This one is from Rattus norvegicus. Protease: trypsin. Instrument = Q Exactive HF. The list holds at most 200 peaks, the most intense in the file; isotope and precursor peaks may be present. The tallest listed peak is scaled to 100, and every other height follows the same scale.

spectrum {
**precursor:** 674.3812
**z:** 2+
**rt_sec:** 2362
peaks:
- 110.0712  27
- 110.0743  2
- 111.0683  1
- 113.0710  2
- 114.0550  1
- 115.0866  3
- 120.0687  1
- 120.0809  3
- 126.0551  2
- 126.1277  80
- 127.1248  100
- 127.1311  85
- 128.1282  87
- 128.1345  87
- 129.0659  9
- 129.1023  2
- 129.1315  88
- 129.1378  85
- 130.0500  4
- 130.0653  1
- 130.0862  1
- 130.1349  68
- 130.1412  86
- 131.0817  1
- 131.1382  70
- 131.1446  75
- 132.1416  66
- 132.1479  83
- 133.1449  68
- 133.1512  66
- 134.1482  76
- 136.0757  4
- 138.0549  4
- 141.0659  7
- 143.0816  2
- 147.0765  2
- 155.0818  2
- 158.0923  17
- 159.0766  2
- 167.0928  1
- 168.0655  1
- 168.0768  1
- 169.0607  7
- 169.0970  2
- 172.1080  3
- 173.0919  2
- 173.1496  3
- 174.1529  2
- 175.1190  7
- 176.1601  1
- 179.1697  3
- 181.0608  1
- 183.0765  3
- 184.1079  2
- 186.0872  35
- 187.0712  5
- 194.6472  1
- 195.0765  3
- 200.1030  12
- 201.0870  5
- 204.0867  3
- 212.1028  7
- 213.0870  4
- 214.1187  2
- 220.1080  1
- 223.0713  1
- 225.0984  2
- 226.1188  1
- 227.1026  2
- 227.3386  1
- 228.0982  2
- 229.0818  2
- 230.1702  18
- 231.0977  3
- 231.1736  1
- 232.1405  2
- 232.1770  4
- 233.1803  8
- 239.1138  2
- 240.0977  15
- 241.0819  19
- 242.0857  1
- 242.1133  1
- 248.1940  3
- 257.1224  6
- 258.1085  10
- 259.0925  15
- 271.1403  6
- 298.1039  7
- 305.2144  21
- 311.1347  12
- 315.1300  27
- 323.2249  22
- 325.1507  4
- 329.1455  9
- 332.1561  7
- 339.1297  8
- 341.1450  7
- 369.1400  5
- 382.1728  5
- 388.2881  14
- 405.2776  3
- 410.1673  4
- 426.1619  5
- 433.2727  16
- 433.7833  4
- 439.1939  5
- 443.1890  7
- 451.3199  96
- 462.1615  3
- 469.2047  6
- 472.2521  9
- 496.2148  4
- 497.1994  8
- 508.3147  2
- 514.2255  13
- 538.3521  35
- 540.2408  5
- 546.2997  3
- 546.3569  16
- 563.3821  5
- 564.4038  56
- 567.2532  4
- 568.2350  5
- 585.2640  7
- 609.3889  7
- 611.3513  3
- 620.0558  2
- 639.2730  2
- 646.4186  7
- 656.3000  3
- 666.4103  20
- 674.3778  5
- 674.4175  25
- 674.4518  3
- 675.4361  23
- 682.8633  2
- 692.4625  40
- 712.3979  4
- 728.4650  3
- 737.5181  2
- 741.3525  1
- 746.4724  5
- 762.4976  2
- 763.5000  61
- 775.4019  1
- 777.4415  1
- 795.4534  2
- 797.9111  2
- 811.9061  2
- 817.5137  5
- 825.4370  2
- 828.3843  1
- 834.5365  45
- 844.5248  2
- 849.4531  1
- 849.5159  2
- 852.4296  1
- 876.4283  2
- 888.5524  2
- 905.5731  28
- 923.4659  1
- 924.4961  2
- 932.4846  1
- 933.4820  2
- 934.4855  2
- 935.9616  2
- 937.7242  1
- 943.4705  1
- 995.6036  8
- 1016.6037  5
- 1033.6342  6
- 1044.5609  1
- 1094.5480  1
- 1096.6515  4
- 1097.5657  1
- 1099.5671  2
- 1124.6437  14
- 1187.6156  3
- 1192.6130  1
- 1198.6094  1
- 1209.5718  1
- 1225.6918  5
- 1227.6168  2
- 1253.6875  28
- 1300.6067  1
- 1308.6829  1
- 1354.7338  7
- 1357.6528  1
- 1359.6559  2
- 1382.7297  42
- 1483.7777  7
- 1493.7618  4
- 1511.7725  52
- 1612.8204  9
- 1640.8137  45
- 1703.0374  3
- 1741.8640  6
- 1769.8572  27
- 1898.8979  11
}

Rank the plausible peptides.
NAEQAAAQLK[+304.2071]
Probability correct: 0.99

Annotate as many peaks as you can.
* 126.1277 = tag reporter
* 127.1248 = tag reporter
* 127.1311 = tag reporter
* 128.1282 = tag reporter
* 128.1345 = tag reporter
* 129.1315 = tag reporter
* 129.1378 = tag reporter
* 130.1349 = tag reporter
* 130.1412 = tag reporter
* 131.1382 = tag reporter
* 131.1446 = tag reporter
* 132.1416 = tag reporter
* 132.1479 = tag reporter
* 133.1449 = tag reporter
* 133.1512 = tag reporter
* 134.1482 = tag reporter
* 158.0923 = a2
* 168.0768 = b2-H2O
* 169.0607 = b2-NH3
* 186.0872 = b2
* 214.1187 = AAA internal
* 271.1403 = QAA internal
* 298.1039 = b3-NH3
* 305.2144 = intact tag
* 311.1347 = AEQ-H2O internal
* 315.1300 = b3
* 329.1455 = AEQ internal
* 426.1619 = b4-NH3
* 443.1890 = b4
* 451.3199 = y1
* 496.2148 = b5-H2O
* 497.1994 = b5-NH3
* 514.2255 = b5
* 564.4038 = y2
* 567.2532 = b6-H2O
* 568.2350 = b6-NH3
* 585.2640 = b6
* 639.2730 = b7-NH3
* 656.3000 = b7
* 674.3778 = precursor(2+)
* 674.4518 = y3-H2O
* 692.4625 = y3
* 746.4724 = y4-NH3
* 763.5000 = y4
* 817.5137 = y5-NH3
* 834.5365 = y5
* 888.5524 = y6-NH3
* 905.5731 = y6
* 1016.6037 = y7-NH3
* 1033.6342 = y7